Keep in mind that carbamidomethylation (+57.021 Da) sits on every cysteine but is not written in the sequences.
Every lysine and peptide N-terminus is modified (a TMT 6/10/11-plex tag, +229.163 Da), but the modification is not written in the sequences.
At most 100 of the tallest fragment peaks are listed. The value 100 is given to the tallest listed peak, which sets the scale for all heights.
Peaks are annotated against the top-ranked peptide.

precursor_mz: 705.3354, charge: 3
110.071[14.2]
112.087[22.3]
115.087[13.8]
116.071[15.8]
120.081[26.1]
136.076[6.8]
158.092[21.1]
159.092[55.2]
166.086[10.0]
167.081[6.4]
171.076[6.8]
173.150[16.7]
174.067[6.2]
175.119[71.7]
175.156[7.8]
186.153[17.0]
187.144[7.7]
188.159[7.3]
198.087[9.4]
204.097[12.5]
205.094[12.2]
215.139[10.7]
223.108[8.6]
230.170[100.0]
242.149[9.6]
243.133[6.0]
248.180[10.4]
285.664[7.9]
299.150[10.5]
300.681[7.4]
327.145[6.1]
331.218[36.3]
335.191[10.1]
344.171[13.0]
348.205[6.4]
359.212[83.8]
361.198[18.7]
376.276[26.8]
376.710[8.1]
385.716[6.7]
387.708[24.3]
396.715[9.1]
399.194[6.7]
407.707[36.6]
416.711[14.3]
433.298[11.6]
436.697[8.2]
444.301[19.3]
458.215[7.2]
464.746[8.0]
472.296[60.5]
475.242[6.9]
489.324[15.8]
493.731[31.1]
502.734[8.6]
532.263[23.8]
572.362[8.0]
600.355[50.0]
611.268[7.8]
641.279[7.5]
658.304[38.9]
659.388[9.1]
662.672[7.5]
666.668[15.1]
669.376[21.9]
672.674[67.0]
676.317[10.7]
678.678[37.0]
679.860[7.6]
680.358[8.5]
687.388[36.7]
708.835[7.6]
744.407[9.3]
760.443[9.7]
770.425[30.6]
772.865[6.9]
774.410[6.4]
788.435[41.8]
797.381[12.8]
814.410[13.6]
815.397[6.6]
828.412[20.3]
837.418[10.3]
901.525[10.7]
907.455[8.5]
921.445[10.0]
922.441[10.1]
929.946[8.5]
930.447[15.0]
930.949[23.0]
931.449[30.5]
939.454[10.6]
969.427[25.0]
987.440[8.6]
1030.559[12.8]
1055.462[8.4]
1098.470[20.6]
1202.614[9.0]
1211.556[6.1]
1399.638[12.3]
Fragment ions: y1 = 175.12, y2 = 361.20, y3 = 475.24, y4 = 532.26, b1 = 359.21, b2 = 472.30, b3 = 600.36, b4 = 687.39, b5 = 788.44, b6 = 901.53, b7 = 1030.56, b9 = 1202.61, b10++ = 679.86, y1-NH3 = 158.09, y2-NH3 = 344.17, y3-NH3 = 458.22, y6-H3PO4 = 658.30, y7-H3PO4 = 814.41, y7-H3PO4++ = 407.71, y9-H3PO4++ = 493.73, y13-H3PO4++ = 708.84, y14-H3PO4++ = 772.87, b4-H2O = 669.38, b5-H2O = 770.43, b14-H3PO4++ = 828.41, b15-H3PO4++ = 921.45, a1 = 331.22, a2 = 444.30, a3 = 572.36, a4 = 659.39, a5 = 760.44, precursor-H3PO4+++ = 672.67, internal-TL-CO = 187.14, internal-TL = 215.14, internal-IQ = 242.15, internal-LE = 243.13, Imm-R-NH3 = 112.09, Imm-W = 159.09, cleaved tag = 230.17, b10++ 13C = 680.36
Interpretation: EIQSTLEGDRGS[Phospho]GNWR, almost certain, 99%
Precursor mass error: +2.4 ppm; Backbone bonds with an ion: 13 of 15; Neutral mass: 2112.984 Da; Order not shown by the fragments: G8-D9, G11-S12

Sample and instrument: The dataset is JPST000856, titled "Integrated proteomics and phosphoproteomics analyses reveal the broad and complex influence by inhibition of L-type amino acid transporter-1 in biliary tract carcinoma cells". The biological material was derived from Homo sapiens. Recorded for this sample: strain: HuCCT1; material: biliary tract cancer cells; extract: IMAC phosphopeptide enrichment. Proteins were proteolysed with trypsin. Tandem mass spectra were obtained on Q Exactive.